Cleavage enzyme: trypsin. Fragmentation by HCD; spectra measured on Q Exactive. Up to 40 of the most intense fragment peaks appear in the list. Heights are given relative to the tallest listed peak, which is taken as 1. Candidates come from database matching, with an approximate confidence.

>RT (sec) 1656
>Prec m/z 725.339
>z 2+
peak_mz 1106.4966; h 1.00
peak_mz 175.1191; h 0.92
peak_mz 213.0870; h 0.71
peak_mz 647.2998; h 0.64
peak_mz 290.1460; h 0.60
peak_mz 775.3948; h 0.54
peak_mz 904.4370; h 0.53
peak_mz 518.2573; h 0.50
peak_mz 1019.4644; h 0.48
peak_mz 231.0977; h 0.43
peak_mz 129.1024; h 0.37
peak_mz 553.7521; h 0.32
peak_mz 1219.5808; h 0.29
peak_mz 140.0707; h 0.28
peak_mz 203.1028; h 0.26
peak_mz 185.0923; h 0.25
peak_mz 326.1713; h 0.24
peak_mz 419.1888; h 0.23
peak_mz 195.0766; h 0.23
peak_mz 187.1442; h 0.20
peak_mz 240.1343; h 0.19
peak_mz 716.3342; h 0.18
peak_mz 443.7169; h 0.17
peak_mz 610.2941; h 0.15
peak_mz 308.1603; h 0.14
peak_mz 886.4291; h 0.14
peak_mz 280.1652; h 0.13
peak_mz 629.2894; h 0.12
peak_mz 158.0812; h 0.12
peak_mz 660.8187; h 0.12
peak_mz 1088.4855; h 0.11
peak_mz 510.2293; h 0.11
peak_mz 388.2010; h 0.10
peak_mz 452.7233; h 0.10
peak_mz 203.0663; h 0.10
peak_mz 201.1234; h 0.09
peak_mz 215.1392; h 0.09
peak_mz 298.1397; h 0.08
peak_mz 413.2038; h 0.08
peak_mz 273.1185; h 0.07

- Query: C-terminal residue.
  R, arginine.

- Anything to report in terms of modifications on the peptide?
  No modification to report.

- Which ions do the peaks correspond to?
  y1 175.1191
y2 290.1460
y3 419.1888
y4 518.2573
y5 647.2998
y6 775.3948
y6²⁺ 388.2010
y7 904.4370
y7²⁺ 452.7233
y8 1019.4644
y9 1106.4966
y9²⁺ 553.7521
y10 1219.5808
y10²⁺ 610.2941
y11²⁺ 660.8187
b2 231.0977
y2-NH3 273.1185
y5-H2O 629.2894
y7-H2O 886.4291
y7-H2O²⁺ 443.7169
y9-H2O 1088.4855
b2-H2O 213.0870
b3-H2O 326.1713
b4-H2O 413.2038
a2 203.1028
precursor-H2O²⁺ 716.3342
int(TL-CO) 187.1442
int(LS) 201.1234
int(SD) 203.0663
int(TL) 215.1392

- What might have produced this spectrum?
  ETLSDEKEVEDR (confidence 99%)

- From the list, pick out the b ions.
  b2.

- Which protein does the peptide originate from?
  Conserved domain protein (TDE_0752, Q73PP5), residues 280 to 291.

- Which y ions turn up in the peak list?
  y1, y2, y3, y4, y5, y6, y7, y8, y9, y10 and y11.